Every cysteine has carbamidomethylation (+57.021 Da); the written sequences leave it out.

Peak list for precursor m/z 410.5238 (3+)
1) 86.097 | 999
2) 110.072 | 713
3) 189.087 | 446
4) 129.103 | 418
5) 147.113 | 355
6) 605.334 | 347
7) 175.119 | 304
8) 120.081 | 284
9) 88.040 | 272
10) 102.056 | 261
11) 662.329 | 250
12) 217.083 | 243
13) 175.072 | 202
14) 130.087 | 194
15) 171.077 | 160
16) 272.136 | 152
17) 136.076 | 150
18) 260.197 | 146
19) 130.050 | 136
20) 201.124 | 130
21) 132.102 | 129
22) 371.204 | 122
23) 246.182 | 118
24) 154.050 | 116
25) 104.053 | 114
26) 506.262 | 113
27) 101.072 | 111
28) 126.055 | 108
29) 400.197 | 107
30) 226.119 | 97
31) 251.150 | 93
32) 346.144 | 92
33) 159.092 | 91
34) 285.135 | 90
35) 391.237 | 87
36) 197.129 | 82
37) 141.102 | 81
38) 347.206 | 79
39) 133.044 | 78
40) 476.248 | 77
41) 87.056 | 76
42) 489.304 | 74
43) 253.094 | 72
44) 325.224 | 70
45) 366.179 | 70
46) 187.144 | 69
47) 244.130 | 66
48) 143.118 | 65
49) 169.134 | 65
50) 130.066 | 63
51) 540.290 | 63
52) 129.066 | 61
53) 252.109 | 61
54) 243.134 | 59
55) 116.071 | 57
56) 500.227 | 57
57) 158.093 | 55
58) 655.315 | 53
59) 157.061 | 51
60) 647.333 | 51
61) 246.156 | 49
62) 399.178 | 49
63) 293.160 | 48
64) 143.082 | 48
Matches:
1) DSDLHWETAR (confidence 0.99)
Modifications: none
Molecular formula: C52H76N16O19
Precursor error: +1.9 ppm
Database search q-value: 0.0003
Source protein: Nephronectin (Npnt, Q91V88)
Species: Mus musculus
Measured neutral mass: 1228.550 Da
Order taken from the database: D1-L4
What each peak is: 86.097 = immonium L/I; 110.072 = immonium H; 175.119 = y1+; 88.040 = a1+; 102.056 = immonium E; 662.329 = y5+; 175.072 = a2+; 400.197 = y6++; 159.092 = immonium W; 347.206 = y3+; 476.248 = y4+; 366.179 = internal-DLH; 158.093 = y1-NH3+; 246.156 = y2+

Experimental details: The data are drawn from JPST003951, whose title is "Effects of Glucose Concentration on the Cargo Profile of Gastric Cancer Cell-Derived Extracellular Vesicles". The origin of the sample is Mus musculus. The sample: strain: GAN-KP gastric cancer cells; material: extracellular vesicles from conditioned medium. The peptides result from digestion with trypsin. Which instrument? Q Exactive.